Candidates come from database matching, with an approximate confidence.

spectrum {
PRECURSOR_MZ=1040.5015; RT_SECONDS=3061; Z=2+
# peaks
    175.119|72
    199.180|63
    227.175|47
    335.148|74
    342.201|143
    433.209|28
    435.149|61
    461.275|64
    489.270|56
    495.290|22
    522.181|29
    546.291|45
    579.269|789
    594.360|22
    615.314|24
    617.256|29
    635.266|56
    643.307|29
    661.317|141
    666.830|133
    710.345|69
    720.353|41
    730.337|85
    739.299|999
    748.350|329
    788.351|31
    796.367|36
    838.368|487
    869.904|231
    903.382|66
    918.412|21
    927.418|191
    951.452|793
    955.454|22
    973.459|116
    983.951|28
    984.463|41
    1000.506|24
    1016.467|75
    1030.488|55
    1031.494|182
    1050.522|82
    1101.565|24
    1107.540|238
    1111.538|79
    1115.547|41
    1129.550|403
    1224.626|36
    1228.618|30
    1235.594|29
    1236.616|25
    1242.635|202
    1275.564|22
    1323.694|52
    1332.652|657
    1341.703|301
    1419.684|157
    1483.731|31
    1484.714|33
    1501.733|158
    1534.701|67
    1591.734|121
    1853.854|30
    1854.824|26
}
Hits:
* IIDFGDSPQGVIVC[+57.0215]PFC[+57.0215]R	99%
Molecular formula: C92H142N24O27S2 | Calculated monoisotopic mass: 2078.9918 Da | Error: -1.6 ppm | Intensity explained: 93% | Bonds covered: 16 of 17 | Precursor neutral mass: 2078.988 Da
Identified fragments: 175.119 y1 | 335.148 y2 | 579.269 y4 | 739.299 y5 | 838.368 y6 | 951.452 y7 | 1050.522 y8 | 1107.540 y9 | 1235.594 y10 | 1332.652 y11 | 666.830 y11++ | 1419.684 y12 | 710.345 y12++ | 1534.701 y13 | 1591.734 y14 | 796.367 y14++ | 869.904 y15++ | 927.418 y16++ | 983.951 y17++ | 227.175 b2 | 342.201 b3 | 489.270 b4 | 546.291 b5 | 661.317 b6 | 748.350 b7 | 973.459 b9 | 1030.488 b10 | 1129.550 b11 | 1242.635 b12 | 1341.703 b13 | 1501.733 b14 | 918.412 y16-H2O++ | 643.307 b6-H2O | 730.337 b7-H2O | 955.454 b9-H2O | 1111.538 b11-H2O | 1224.626 b12-H2O | 1323.694 b13-H2O | 1483.731 b14-H2O | 1484.714 b14-NH3 | 199.180 a2 | 461.275 a4 | 720.353 a7 | 1031.494 p-H2O++ | 433.209 internal-IDFG | 435.149 internal-DFGD | 495.290 internal-PQGVI | 594.360 internal-PQGVIV

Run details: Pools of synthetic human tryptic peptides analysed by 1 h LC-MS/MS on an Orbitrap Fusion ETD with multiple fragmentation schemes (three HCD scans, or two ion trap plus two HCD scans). Experimental condition: run type: standard. Peptides were fragmented with HCD. These are synthetic peptides, not a digest.